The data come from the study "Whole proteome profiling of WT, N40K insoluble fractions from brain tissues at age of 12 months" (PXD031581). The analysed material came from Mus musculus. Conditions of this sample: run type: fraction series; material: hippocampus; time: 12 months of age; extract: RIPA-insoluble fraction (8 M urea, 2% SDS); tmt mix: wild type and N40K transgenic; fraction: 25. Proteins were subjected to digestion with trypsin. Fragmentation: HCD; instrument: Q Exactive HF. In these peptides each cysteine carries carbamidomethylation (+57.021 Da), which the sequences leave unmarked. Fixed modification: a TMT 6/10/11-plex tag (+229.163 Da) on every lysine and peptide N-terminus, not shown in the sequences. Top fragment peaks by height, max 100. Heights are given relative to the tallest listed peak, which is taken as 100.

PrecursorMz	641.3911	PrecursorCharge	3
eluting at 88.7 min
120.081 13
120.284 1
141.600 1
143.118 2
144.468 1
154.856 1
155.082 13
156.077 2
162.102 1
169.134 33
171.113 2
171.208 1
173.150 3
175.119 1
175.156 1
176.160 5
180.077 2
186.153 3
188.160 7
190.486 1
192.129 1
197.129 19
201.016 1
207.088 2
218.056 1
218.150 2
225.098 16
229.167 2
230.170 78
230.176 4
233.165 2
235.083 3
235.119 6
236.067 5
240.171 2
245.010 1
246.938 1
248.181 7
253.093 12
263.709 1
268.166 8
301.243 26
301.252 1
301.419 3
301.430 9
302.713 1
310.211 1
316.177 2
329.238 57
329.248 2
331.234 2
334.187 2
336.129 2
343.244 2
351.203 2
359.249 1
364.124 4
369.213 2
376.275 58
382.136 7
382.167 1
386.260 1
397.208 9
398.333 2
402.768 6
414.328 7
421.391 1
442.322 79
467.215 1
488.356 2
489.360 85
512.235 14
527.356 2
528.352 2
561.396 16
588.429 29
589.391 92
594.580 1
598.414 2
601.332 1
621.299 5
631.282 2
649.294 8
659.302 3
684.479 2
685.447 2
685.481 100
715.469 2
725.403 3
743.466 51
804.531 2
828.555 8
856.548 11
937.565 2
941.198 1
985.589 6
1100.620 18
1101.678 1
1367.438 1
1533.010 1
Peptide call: VLFPGIEDHPVLK
Reliability: confident
Formula: C86[13C]8H150N18[15N]2O22; Matched intensity: 86%; Bond coverage: 11 of 12; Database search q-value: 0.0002; Source protein: Plexin-A1 (Plxna1, P70206); Residues: 1329-1341
Peak assignments: y4 = 685.481 | b3 = 589.391 | y2 = 489.360 | b2 = 442.322 | whole tag = 230.170 | y1 = 376.275 | b1 = 329.238 | b5 = 743.466 | internal PV-28 = 169.134 | y3 = 588.429 | a1 = 301.243 | internal PV = 197.129 | b8 = 1100.620 | a3 = 561.396 | internal DH-28 = 225.098 | internal PGIED = 512.235 | internal PG = 155.082 | Imm-F = 120.081 | internal DH = 253.093 | b6 = 856.548 | internal PGIE = 397.208 | internal PGI = 268.166 | a6 = 828.555 | internal PGIEDH = 649.294 | a2 = 414.328 | internal EDH = 382.136 | b7 = 985.589 | internal HP = 235.119 | internal EDH-18 = 364.124 | internal GI = 171.113 | internal HPV = 334.187 | internal GI-28 = 143.118 | y4(2+) = 343.244 | y6 = 937.565 | a5 = 715.469 | y1-17 = 359.249 | internal PVL = 310.211